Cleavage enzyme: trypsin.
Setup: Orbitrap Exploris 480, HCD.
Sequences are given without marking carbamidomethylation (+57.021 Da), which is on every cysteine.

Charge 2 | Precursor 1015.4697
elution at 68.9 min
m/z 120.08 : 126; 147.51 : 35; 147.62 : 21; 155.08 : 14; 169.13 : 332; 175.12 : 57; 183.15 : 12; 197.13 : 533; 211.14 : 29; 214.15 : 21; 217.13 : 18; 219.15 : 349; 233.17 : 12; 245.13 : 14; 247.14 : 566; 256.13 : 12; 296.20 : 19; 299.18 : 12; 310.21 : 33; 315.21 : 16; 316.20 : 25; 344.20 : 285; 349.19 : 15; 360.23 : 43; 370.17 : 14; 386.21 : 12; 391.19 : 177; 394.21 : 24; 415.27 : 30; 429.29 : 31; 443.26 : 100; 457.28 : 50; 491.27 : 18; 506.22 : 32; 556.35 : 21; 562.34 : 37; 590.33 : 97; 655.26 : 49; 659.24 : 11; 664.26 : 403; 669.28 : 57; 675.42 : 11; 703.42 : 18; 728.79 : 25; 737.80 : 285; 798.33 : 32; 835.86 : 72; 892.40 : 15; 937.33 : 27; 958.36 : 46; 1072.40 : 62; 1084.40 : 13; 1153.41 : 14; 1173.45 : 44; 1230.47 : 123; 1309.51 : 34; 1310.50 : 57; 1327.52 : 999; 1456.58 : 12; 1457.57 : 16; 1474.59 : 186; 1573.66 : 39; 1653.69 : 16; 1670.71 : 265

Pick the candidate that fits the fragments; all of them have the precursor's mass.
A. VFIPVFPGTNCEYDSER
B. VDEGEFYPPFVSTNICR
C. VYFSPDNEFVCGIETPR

Option A. Matched b and y ion counts: 22 for A, 1 for B and 1 for C.

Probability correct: 0.99
Explained peaks:
- y1, 175.12
- y3, 391.19
- y4, 506.22
- y5, 669.28
- y6, 798.33
- y7, 958.36
- y8, 1072.40
- y9, 1173.45
- y10, 1230.47
- y11, 1327.52
- y11^2, 664.26
- y12, 1474.59
- y12^2, 737.80
- y13, 1573.66
- y14, 1670.71
- y14^2, 835.86
- y15^2, 892.40
- b2, 247.14
- b3, 360.23
- b4, 457.28
- b5, 556.35
- b6, 703.42
- y11-H2O, 1309.51
- y11-NH3, 1310.50
- y11-H2O^2, 655.26
- y12-H2O, 1456.58
- y12-NH3, 1457.57
- y12-H2O^2, 728.79
- y14-NH3, 1653.69
- a2, 219.15
- a4, 429.29
- a6, 675.42
- internal PG, 155.08
- internal PV-CO, 169.13
- internal IP-CO, 183.15
- internal PV, 197.13
- internal IP, 211.14
- internal FP-CO, 217.13
- internal FP, 245.13
- internal PGT, 256.13
- internal IPV, 310.21
- internal PVF, 344.20
- internal PGTN, 370.17
- internal PGTNCE, 659.24
- imm F, 120.08